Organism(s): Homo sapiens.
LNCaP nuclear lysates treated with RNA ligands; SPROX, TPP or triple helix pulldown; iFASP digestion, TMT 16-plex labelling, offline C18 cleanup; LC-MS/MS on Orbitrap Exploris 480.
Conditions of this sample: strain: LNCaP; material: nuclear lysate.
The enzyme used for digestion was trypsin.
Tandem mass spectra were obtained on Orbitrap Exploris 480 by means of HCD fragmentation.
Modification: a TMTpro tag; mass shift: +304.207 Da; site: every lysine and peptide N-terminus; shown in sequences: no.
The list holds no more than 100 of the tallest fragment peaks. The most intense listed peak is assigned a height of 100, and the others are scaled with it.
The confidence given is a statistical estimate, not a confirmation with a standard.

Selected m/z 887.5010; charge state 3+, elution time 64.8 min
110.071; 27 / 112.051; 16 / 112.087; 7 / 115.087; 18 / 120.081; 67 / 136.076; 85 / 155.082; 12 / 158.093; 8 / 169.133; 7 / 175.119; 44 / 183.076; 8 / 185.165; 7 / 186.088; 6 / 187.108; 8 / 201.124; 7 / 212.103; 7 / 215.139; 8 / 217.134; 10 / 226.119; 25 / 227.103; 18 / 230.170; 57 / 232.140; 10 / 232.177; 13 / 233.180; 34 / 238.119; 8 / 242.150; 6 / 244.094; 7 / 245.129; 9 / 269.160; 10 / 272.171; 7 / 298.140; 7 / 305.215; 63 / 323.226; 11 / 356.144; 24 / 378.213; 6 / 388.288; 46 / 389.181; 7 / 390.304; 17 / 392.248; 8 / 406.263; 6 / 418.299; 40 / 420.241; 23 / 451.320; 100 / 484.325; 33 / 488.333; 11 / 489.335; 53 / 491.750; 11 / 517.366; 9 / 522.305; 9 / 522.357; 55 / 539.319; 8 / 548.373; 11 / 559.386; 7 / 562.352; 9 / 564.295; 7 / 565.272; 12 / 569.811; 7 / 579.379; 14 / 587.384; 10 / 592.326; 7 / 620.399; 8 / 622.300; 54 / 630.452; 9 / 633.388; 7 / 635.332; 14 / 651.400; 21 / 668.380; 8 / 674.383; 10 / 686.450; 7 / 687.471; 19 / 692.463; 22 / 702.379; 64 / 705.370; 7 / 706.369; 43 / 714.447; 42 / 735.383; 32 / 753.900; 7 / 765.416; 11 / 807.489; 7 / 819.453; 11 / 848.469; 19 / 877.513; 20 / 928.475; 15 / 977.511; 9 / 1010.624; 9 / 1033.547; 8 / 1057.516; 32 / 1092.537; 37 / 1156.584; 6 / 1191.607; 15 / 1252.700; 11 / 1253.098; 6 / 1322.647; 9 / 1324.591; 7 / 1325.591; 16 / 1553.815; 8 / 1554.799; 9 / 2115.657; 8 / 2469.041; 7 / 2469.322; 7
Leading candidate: DSDIIEDVMVKDLQK
Assignment confidence: 0.99
Mods: only the fixed ones; Monoisotopic mass: 2659.4924 Da; Explained intensity: 23%; Cleavages seen: 13 of 14; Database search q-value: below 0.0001; Organism: Homo sapiens
Matched peaks: 305.22 (tag ion), 392.25 (a1), 420.24 (b1), 451.32 (y1), 562.35 (y2-NH3), 579.38 (y2), 620.40 (y5^2+), 622.30 (b3), 692.46 (y3), 735.38 (b4), 807.49 (y4), 848.47 (b5), 977.51 (b6), 1092.54 (b7), 1191.61 (b8), 1322.65 (b9)